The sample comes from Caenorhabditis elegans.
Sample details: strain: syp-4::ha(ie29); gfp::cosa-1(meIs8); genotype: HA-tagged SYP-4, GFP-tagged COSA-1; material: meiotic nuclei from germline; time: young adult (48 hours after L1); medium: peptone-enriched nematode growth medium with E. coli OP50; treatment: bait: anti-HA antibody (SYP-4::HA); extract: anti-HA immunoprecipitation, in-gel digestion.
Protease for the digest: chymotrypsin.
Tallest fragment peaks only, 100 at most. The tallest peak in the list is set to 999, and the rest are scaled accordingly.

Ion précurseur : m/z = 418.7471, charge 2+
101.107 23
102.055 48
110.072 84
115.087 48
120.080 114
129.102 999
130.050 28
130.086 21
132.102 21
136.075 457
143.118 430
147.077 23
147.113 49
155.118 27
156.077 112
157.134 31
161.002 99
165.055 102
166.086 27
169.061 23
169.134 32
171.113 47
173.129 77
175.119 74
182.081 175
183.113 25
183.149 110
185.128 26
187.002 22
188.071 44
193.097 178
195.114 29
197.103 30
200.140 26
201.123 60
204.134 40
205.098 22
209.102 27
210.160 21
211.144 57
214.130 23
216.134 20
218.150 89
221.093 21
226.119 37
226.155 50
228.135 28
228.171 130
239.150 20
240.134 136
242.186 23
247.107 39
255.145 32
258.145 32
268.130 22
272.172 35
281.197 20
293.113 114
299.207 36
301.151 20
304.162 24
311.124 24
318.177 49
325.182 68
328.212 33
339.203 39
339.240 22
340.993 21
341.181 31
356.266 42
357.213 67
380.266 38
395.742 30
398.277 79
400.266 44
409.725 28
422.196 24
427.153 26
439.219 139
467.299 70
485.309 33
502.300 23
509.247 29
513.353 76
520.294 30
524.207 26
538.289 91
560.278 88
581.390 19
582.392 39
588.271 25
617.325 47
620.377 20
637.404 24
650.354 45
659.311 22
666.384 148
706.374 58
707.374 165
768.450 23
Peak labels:
101.107,imm(K)
102.055,imm(E)
136.075,imm(Y)
143.118,a2
171.113,b2
182.081,y1
281.197,b3-H2O
293.113,y2-H2O
299.207,b3
311.124,y2
325.182,y5-NH3 2+
328.212,b6 2+
339.203,int(VKE-H2O)
356.266,int(KVK)
357.213,int(VKE)
380.266,b4-H2O
398.277,b4
422.196,y3-NH3
439.219,y3
485.309,int(KVKE)
538.289,y4
637.404,b6-H2O
666.384,y5
Suggested sequence: GLKVKEY [99%]
PTMs: none
Calculated monoisotopic mass: 835.4804 Da
Mass error: -0.8 ppm
Explained intensity: 33%
Bonds covered: 5 of 6
Peptide ends: one end was not made by the enzyme
Residues the ladder does not order: G1-L2